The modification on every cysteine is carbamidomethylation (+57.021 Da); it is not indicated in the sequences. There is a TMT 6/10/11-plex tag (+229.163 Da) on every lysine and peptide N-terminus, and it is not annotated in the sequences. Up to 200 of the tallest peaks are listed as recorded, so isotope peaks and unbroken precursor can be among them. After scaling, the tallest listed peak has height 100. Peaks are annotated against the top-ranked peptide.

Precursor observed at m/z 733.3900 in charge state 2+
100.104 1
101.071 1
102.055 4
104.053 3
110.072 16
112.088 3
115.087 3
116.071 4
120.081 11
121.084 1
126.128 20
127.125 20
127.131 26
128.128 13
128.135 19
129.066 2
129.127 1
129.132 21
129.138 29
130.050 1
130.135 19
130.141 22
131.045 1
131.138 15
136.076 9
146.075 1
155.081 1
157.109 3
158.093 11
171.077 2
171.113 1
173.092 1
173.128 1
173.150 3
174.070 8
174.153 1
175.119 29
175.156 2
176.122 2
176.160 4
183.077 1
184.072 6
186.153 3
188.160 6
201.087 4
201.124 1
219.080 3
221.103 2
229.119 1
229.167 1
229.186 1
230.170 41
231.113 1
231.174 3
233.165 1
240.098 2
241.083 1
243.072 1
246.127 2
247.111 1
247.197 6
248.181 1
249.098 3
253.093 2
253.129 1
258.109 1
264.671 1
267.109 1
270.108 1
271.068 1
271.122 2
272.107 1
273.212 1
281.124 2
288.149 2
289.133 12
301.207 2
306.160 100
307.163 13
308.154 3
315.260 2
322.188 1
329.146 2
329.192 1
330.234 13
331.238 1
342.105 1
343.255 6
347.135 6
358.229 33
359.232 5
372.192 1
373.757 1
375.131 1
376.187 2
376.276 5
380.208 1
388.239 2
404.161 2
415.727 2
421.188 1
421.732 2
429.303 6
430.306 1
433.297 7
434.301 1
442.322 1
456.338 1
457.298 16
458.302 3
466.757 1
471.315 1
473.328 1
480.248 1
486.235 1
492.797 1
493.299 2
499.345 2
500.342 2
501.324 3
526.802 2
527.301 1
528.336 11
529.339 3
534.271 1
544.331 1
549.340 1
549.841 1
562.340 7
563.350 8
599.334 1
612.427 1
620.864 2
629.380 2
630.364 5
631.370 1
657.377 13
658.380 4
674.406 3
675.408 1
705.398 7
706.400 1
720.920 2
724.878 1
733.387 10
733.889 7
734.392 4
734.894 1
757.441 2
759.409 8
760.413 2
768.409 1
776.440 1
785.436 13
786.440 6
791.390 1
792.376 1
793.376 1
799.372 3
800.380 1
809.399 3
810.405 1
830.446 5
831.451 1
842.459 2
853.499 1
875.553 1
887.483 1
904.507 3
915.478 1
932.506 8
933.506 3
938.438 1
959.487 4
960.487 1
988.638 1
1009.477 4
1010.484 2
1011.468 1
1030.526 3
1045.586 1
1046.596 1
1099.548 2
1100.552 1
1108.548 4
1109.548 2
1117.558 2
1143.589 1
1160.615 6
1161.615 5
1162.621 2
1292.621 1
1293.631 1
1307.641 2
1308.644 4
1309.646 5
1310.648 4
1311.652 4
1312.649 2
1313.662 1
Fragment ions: 175.119 [y1 +R], 306.160 [y2 +M], 421.188 [y3 +N(+0.98)], 534.271 [y4 +L], 809.399 [y6 +QF], 938.438 [y7 +E], 1009.477 [y8 +A], 1108.548 [y9 +V], 358.229 [b1 +Q], 457.298 [b2 +V], 528.336 [b3 +A], 657.377 [b4 +E], 785.436 [b5 +Q], 932.506 [b6 +F], 1045.586 [b7 +L], 1160.615 [b8 +N(+0.98)], 157.109 [y1-H2O], 158.093 [y1-NH3], 288.149 [y2-H2O], 289.133 [y2-NH3], 404.161 [y3-NH3], 792.376 [y6-NH3], 768.409 [b5-NH3], 915.478 [b6-NH3], 1143.589 [b8-NH3], 330.234 [a1], 429.303 [a2], 500.342 [a3], 629.380 [a4], 757.441 [a5], 904.507 [a6], 724.878 [prec-NH3++], 733.387 [prec++], 171.113 [int(VA)], 173.092 [int(AE-CO)], 183.077 [int(AE-H2O)], 201.087 [int(AE)], 201.124 [int(LN(+0.98)-CO)], 229.119 [int(LN(+0.98))], 240.098 [int(EQ-H2O)], 258.109 [int(EQ)], 329.146 [int(AEQ)], 376.187 [int(FLN(+0.98))], 101.071 [Imm-Q], 102.055 [Imm-E], 104.053 [Imm-M], 112.088 [Imm-R-NH3], 120.081 [Imm-F], 230.170 [tag ion], 126.128 [tag reporter], 127.125 [tag reporter], 127.131 [tag reporter], 128.128 [tag reporter], 128.135 [tag reporter], 129.127 [tag reporter], 129.132 [tag reporter], 129.138 [tag reporter], 130.135 [tag reporter], 130.141 [tag reporter], 131.138 [tag reporter], 121.084 [Imm-F M+1], 176.122 [y1 M+1], 231.174 [tag ion M+1], 307.163 [y2 M+1], 331.238 [a1 M+1], 359.232 [b1 M+1], 430.306 [a2 M+1], 458.302 [b2 M+1], 529.339 [b3 M+1], 658.380 [b4 M+1], 733.889 [prec++ M+1], 734.392 [prec++ M+2], 734.894 [prec++ M+3], 786.440 [b5 M+1], 793.376 [y6-NH3 M+1], 810.405 [y6 M+1], 933.506 [b6 M+1], 1010.484 [y8 M+1], 1046.596 [b7 M+1], 1109.548 [y9 M+1], 1161.615 [b8 M+1], 1162.621 [b8 M+2]
Proposed peptides: {"QVAEQFLN(+0.98)MR": "99%"}
Modified residues: deamidation on N8; Theoretical neutral mass: 1464.7598 Da; Precursor mass error: +3.9 ppm; Explained intensity: 71%; Cleavages seen: 9 of 9; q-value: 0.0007; Protein: Cytochrome b-c1 complex subunit 2, mitochondrial (Uqcrc2, Q9DB77); Stretches of unproven order: none

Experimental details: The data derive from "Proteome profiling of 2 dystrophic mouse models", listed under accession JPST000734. The sample was sourced from Mus musculus. Recorded for this sample: strain: C57BL/6 background; material: tibialis anterior muscle; health: mixed: healthy and Duchenne muscular dystrophy models; multiplexed genotypes: wild type, mdx, mdx52 (3 mice each); fraction: IEF fraction 37. Enzyme: trypsin. Recorded with HCD fragmentation (instrument: Q Exactive).